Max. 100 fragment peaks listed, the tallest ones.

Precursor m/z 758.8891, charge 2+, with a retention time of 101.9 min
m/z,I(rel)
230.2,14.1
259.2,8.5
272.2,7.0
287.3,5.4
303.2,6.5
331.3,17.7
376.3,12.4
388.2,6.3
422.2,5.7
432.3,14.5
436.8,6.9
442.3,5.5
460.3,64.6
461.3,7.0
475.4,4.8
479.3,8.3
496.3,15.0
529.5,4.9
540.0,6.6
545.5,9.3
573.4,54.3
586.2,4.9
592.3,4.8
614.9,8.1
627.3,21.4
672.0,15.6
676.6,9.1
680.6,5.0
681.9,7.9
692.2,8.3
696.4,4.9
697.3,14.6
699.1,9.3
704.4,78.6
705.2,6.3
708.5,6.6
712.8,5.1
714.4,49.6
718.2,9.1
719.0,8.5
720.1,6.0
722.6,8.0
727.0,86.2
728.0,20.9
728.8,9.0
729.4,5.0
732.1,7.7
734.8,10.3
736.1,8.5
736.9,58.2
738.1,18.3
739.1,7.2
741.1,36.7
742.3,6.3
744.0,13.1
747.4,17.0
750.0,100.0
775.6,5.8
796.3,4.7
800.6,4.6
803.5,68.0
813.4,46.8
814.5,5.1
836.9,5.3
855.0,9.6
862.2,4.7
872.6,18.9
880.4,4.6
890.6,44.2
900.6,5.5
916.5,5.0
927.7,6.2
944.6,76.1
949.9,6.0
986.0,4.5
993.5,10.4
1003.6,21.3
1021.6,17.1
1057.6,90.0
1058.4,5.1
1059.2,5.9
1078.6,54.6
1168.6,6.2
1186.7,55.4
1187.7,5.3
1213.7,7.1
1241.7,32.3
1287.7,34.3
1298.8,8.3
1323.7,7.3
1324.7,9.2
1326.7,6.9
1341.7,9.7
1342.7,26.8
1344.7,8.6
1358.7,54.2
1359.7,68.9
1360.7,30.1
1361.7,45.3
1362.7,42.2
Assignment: (+229.16)-TELMVSMGYTR
Probability: 99%
Calculated monoisotopic mass: 1515.7628 Da | Precursor error: +0.5 ppm | Share of listed intensity explained: 55% | Cleavages seen: 10 of 10 | Protein match: Serine/threonine-protein kinase MARK2 (MARK2, Q7KZI7) | Taxon: Homo sapiens | Residues whose order the peaks leave open: none
Labelled peaks: y4 = 496.3, y5 = 627.3, y6 = 714.4, y7 = 813.4, y8 = 944.6, y9 = 1057.6, y9(2+) = 529.5, y10 = 1186.7, b1 = 331.3, b2 = 460.3, b3 = 573.4, b4 = 704.4, b5 = 803.5, b6 = 890.6, b7 = 1021.6, b8 = 1078.6, b9 = 1241.7, b10 = 1342.7, y2-NH3 = 259.2, y4-NH3 = 479.3, y6-H2O = 696.4, y6-NH3 = 697.3, y7-NH3 = 796.3, y10-H2O = 1168.6, b2-H2O = 442.3, b6-H2O = 872.6, b7-H2O = 1003.6, b10-H2O = 1324.7, a1 = 303.2, a2 = 432.3, a3 = 545.5, a5 = 775.6, a9 = 1213.7, parent-H2O(2+) = 750.0, b2 13C = 461.3, y7 13C = 814.5, y9 13C = 1058.4, y10 13C = 1187.7

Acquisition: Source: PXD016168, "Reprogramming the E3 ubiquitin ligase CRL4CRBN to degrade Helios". Biological source: Homo sapiens. Protease used: trypsin. Data were collected with CID fragmentation on Orbitrap Fusion Lumos. MS2 resolution: low (0.5 m/z tolerance).